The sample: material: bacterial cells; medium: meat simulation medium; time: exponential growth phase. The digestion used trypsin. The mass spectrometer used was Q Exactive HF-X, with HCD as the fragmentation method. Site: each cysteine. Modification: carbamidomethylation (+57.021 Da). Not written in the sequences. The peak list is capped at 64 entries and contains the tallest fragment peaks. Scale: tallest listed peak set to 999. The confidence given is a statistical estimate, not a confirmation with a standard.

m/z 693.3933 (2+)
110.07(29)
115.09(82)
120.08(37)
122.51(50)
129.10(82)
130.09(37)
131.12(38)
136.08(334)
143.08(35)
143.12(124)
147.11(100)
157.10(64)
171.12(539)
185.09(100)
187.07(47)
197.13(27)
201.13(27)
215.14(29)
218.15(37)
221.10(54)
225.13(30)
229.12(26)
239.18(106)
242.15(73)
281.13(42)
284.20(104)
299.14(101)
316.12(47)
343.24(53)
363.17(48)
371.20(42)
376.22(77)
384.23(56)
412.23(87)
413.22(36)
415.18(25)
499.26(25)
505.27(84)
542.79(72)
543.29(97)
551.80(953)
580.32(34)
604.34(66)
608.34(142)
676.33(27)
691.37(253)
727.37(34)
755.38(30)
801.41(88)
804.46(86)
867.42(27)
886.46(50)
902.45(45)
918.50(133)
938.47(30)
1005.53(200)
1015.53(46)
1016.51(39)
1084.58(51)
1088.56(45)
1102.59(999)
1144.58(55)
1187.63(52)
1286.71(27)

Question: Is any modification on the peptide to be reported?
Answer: No reportable modification.

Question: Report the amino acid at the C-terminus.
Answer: Lysine [K].

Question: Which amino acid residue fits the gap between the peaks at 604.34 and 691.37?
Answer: A residue mass of 87.03, that of serine (S), matches the observed gap of 87.03.

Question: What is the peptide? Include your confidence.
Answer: VAIPSNLSVEGTAK
ID confidence: very high

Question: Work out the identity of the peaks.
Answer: y11 1102.59 | y11^2 551.80 | b2 171.12 | y7 691.37 | y10 1005.53 | y12^2 608.34 | y9 918.50 | a2 143.12 | b3 284.20 | internal-PSN 299.14 | internal-PS 185.09 | y1 147.11 | y11-NH3^2 543.29 | internal-IPSN 412.23 | y8 804.46 | y5 505.27 | y1-H2O 129.10 | y4 376.22 | y11-H2O^2 542.79 | y6 604.34 | internal-PS-CO 157.10 | y11-H2O 1084.58 | internal-EG 187.07 | internal-PSN-H2O 281.13 | y2 218.15 | y1-NH3 130.09 | y13 1286.71 | y2-NH3 201.13 | internal-VE 229.12 | internal-PSNLS 499.26
Apparently also in the isolation window: LQELFDVQHEK/2 at m/z 693.37, with b2 242.15 | b3 371.20 | y6 755.38 | y7 902.45 | y9 1144.58